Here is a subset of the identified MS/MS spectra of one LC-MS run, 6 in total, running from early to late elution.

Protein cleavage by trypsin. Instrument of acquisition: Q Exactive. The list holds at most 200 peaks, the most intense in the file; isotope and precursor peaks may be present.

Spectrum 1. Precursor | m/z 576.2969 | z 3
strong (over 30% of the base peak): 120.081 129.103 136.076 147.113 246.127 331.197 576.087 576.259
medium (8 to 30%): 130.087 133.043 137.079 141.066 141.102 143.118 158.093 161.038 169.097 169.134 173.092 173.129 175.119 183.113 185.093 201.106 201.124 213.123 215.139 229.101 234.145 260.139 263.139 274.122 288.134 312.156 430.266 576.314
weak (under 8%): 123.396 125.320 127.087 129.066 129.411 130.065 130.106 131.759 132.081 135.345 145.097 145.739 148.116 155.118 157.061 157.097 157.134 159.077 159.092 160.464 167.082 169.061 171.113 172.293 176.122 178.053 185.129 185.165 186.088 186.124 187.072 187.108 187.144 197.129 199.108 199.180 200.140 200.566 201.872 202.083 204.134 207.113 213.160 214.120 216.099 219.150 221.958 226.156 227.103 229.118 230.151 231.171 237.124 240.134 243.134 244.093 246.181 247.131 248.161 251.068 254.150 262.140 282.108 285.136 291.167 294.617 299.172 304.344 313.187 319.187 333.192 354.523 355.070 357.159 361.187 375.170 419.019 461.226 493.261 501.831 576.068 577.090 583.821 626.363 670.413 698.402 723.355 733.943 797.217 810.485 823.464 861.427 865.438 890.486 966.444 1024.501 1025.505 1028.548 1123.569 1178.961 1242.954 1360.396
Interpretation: C[+57.0215]ITWIYHSHVVPSK
Match probability: 99%
PTMs: carbamidomethylation on C1 | Neutral mass: 1725.869 Da
Fragment matches: 147.113 y1; 234.145 y2; 331.197 y3; 430.266 y4; 890.486 y8; 583.821 y10 2+; 274.122 b2; 375.170 b3; 129.103 y1-H2O; 130.087 y1-NH3; 313.187 y3-H2O; 157.097 y3-H2O 2+; 357.159 b3-H2O; 133.043 a1; 246.127 a2; 461.226 int. HSHV; 136.076 imm(Y); 159.092 imm(W); 137.079 imm(Y) M+1; 148.116 y1 M+1; 247.131 a2 M+1

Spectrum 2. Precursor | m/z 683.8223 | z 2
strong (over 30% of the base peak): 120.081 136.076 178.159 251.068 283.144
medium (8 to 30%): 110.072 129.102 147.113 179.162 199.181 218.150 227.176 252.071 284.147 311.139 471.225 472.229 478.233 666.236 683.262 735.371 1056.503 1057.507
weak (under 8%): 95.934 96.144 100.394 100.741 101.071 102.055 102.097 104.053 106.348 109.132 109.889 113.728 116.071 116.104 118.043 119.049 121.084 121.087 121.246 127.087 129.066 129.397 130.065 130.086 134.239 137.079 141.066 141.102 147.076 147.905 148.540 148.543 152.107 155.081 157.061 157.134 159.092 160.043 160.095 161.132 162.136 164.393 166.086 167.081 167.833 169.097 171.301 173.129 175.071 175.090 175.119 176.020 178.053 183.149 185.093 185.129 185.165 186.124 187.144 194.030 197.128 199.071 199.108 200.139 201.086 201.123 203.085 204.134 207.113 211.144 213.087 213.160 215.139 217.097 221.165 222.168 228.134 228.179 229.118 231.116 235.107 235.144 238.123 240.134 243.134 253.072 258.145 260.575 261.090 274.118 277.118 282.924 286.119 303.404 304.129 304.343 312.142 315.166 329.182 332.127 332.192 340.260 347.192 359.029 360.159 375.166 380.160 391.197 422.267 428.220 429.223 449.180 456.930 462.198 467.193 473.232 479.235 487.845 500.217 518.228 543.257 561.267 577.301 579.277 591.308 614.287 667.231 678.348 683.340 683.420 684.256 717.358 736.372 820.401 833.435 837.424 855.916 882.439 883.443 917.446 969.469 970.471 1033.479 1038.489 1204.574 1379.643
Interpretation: YFSSFGTVMEAK
Match probability: 99%
PTMs: none | Neutral mass: 1365.630 Da
Fragment matches: 147.113 y1; 218.150 y2; 347.192 y3; 478.233 y4; 577.301 y5; 678.348 y6; 735.371 y7; 882.439 y8; 969.469 y9; 1056.503 y10; 311.139 b2; 129.102 y1-H2O; 130.086 y1-NH3; 200.139 y2-H2O; 201.123 y2-NH3; 329.182 y3-H2O; 717.358 y7-H2O; 1038.489 y10-H2O; 380.160 b3-H2O; 467.193 b4-H2O; 283.144 a2; 147.076 int. SS-CO; 157.061 int. SS-H2O; 175.071 int. SS; 201.086 int. EA; 207.113 int. FS-CO; 217.097 int. FS-H2O; 231.116 int. VM; 235.107 int. FS; 240.134 int. GTV-H2O; 258.145 int. GTV; 261.090 int. ME; 332.127 int. MEA; 360.159 int. VME; 102.055 imm(E); 104.053 imm(M); 120.081 imm(F); 136.076 imm(Y); 121.084 imm(F) M+1; 137.079 imm(Y) M+1; 284.147 a2 M+1; 312.142 b2 M+1; 479.235 y4 M+1; 736.372 y7 M+1; 883.443 y8 M+1; 970.471 y9 M+1; 1057.507 y10 M+1

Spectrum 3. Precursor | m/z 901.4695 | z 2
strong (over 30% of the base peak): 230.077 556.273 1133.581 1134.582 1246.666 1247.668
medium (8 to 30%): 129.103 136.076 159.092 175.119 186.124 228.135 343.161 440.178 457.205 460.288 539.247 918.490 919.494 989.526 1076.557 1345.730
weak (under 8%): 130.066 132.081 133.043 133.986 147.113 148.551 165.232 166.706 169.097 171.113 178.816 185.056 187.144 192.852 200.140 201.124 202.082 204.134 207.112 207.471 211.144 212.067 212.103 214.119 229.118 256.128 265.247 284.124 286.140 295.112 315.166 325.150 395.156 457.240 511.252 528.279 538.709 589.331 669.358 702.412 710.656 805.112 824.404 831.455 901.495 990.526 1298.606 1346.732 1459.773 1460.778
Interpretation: DNLNVIGSASEIETLAR
Match probability: 99%
PTMs: none | Neutral mass: 1800.924 Da
Fragment matches: 175.119 y1; 460.288 y4; 589.331 y5; 702.412 y6; 831.455 y7; 918.490 y8; 989.526 y9; 1076.557 y10; 1133.581 y11; 1246.666 y12; 1345.730 y13; 1459.773 y14; 230.077 b2; 343.161 b3; 457.205 b4; 556.273 b5; 669.358 b6; 212.067 b2-H2O; 325.150 b3-H2O; 440.178 b4-NH3; 539.247 b5-NH3; 202.082 a2; 315.166 a3; 528.279 a5; 171.113 int. IG; 186.124 int. NV-CO; 200.140 int. NL-CO; 214.119 int. NV; 228.135 int. NL; 919.494 y8 M+1; 990.526 y9 M+1; 1134.582 y11 M+1; 1247.668 y12 M+1; 1346.732 y13 M+1; 1460.778 y14 M+1

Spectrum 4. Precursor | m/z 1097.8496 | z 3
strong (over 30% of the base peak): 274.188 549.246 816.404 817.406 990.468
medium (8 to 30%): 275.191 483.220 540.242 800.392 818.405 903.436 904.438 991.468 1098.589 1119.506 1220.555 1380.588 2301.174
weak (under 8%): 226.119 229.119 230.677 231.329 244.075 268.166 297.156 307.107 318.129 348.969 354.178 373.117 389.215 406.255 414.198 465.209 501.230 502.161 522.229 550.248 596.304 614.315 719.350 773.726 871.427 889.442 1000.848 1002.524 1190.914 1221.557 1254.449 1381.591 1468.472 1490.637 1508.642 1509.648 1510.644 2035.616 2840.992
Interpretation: GAGIDSLGFAIEGPAQADIQC[+57.0215]TESSPGIC[+57.0215]DVR
Match probability: 99%
PTMs: carbamidomethylation on C21 and carbamidomethylation on C29 | Neutral mass: 3290.527 Da
Fragment matches: 274.188 y2; 389.215 y3; 549.246 y4; 719.350 y6; 816.404 y7; 903.436 y8; 990.468 y9; 1119.506 y10; 1220.555 y11; 1380.588 y12; 1508.642 y13; 414.198 b5; 501.230 b6; 614.315 b7; 889.442 b10; 1002.524 b11; 1490.637 y13-H2O; 483.220 b6-H2O; 596.304 b7-H2O; 800.392 b9-H2O; 871.427 b10-H2O; 226.119 int. GPA; 229.119 int. ID; 268.166 int. PGI; 297.156 int. PAQ; 318.129 int. TES; 354.178 int. GPAQ; 275.191 y2 M+1; 550.248 y4 M+1; 817.406 y7 M+1; 818.405 y7 M+2; 904.438 y8 M+1; 991.468 y9 M+1; 1221.557 y11 M+1; 1381.591 y12 M+1; 1509.648 y13 M+1; 1510.644 y13 M+2

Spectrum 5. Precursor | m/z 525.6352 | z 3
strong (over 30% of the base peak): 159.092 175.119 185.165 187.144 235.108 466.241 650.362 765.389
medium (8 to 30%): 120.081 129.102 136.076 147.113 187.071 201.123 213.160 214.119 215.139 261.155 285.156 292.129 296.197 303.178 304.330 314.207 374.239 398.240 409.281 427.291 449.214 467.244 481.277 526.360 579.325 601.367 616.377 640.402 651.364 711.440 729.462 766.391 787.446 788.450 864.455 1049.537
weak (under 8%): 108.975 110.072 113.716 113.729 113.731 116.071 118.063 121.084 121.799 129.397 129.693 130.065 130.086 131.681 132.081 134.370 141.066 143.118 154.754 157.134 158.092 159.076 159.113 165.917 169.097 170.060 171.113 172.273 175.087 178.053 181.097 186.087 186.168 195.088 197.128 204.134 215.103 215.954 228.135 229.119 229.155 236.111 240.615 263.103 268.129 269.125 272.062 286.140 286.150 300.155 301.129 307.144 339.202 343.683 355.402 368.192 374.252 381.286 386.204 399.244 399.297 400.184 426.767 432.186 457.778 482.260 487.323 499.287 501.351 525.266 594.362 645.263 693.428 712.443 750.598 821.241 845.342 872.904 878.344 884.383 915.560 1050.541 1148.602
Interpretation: VITLVNAVDAIYQR
Match probability: 99%
PTMs: none | Neutral mass: 1573.884 Da
Fragment matches: 175.119 y1; 303.178 y2; 466.241 y3; 579.325 y4; 650.362 y5; 765.389 y6; 864.455 y7; 1049.537 y9; 1148.602 y10; 213.160 b2; 314.207 b3; 427.291 b4; 640.402 b6; 711.440 b7; 158.092 y1-NH3; 286.150 y2-NH3; 449.214 y3-NH3; 296.197 b3-H2O; 409.281 b4-H2O; 693.428 b7-H2O; 185.165 a2; 399.297 a4; 143.118 int. AV-CO; 159.076 int. DA-CO; 171.113 int. AV; 186.087 int. NA; 187.071 int. DA; 187.144 int. IT-CO; 197.128 int. IT-H2O; 214.119 int. VN; 215.103 int. VD; 215.139 int. IT; 285.156 int. VNA; 286.140 int. AVD; 292.129 int. YQ; 300.155 int. DAI; 398.240 int. LVNA; 400.184 int. NAVD; 136.076 imm(Y); 186.168 a2 M+1; 399.244 int. LVNA M+1; 467.244 y3 M+1; 651.364 y5 M+1; 712.443 b7 M+1; 766.391 y6 M+1; 1050.541 y9 M+1

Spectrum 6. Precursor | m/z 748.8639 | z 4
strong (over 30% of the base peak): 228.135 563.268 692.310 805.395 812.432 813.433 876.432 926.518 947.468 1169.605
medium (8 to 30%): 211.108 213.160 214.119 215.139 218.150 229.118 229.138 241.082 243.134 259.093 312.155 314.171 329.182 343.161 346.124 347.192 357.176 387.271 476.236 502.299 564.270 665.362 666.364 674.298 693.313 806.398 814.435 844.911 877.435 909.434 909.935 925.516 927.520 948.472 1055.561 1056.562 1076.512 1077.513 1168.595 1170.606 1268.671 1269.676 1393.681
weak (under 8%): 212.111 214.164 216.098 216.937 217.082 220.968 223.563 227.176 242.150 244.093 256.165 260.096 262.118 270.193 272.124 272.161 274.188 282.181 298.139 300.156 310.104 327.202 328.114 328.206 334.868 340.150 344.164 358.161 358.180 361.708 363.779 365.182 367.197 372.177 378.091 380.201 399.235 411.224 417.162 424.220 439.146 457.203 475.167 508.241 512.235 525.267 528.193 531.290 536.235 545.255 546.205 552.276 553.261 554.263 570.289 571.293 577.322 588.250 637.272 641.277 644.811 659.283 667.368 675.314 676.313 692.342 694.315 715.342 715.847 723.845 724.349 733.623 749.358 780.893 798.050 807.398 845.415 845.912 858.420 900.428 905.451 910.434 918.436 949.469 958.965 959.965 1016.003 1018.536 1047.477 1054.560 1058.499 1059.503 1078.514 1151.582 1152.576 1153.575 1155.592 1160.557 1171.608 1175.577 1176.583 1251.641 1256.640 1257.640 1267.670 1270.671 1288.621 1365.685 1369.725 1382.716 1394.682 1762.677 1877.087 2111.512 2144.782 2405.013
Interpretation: RLEM[+15.9949]EKDELQSALEEVEAALESEEAK
Match probability: 99%
PTMs: oxidation on M4 | Neutral mass: 2991.426 Da
Fragment matches: 218.150 y2; 347.192 y3; 476.236 y4; 563.268 y5; 692.310 y6; 805.395 y7; 876.432 y8; 947.468 y9; 1076.512 y10; 1175.577 y11; 270.193 b2; 399.235 b3; 675.314 b5; 918.436 b7; 1047.477 b8; 1160.557 b9; 1288.621 b10; 644.811 b10 2+; 723.845 b12 2+; 844.911 b14 2+; 909.434 b15 2+; 958.965 b16 2+; 329.182 y3-H2O; 545.255 y5-H2O; 674.298 y6-H2O; 858.420 y8-H2O; 1058.499 y10-H2O; 900.428 b7-H2O; 715.342 b12-NH3 2+; 256.165 int. AAL; 272.124 int. EAA; 272.161 int. SAL; 300.156 int. VEA; 314.171 int. ALE; 328.114 int. ESE-H2O; 340.150 int. DEL-H2O; 346.124 int. ESE; 358.161 int. DEL; 372.177 int. LEE; 417.162 int. SEEA; 475.167 int. ESEE; 564.270 y5 M+1; 693.313 y6 M+1; 694.315 y6 M+2; 715.847 b12-NH3 2+ M+1; 806.398 y7 M+1; 807.398 y7 M+2; 845.415 b14 2+ M+1; 845.912 b14 2+ M+2; 877.435 y8 M+1; 909.935 b15 2+ M+1; 910.434 b15 2+ M+2; 948.472 y9 M+1; 949.469 y9 M+2; 1059.503 y10-H2O M+1; 1077.513 y10 M+1; 1078.514 y10 M+2; 1176.583 y11 M+1